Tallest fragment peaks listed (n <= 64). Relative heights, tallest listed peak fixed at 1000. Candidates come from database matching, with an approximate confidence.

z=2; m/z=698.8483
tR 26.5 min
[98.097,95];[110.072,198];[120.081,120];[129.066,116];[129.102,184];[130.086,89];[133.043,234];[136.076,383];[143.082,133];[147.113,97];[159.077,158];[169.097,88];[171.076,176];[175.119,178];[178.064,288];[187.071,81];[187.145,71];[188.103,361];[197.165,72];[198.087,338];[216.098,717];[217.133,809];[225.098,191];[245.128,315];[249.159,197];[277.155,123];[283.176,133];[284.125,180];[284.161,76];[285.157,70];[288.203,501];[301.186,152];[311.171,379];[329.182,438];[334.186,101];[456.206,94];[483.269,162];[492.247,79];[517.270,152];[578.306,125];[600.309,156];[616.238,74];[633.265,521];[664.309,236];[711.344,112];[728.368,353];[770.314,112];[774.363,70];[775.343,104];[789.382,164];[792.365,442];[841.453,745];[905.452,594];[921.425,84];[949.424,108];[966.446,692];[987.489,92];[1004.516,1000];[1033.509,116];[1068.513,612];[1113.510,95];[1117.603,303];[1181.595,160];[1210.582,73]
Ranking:
1. NTLYLQM[+15.9949]NS[+27.9949]LR (confidence 0.85)
Theoretical neutral mass: 1395.6817 Da
Intensity explained: 55%
Backbone bonds with an ion: 8 of 10
Neutral mass: 1395.682 Da
Residues whose order the peaks leave open: N1-T2, N8-S9
Assignments: y1 175.119, y2 288.203, y4 517.270, y5 664.309, y6 792.365, y7 905.452, y8 1068.513, y9 1181.595, b2 216.098, b3 329.182, b4 492.247, y5-CH4SO 600.309, y6-CH4SO 728.368, y6-H2O 774.363, y6-NH3 775.343, y7-CH4SO 841.453, y8-CH4SO 1004.516, y9-CH4SO 1117.603, b2-H2O 198.087, b3-H2O 311.171, a2 188.103, a3 301.186, immonium Y 136.076

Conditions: Species sampled: Ursus arctos arctos. Plasma proteomics of wild subadult Scandinavian brown bears sampled during hibernation (winter) and in the active state (summer). Paired winter and summer samples from the same bears allow identification of proteins linked to hibernation physiology. The proteins had been digested by trypsin. Peptides were fragmented with HCD and the spectra were recorded on Q Exactive HF.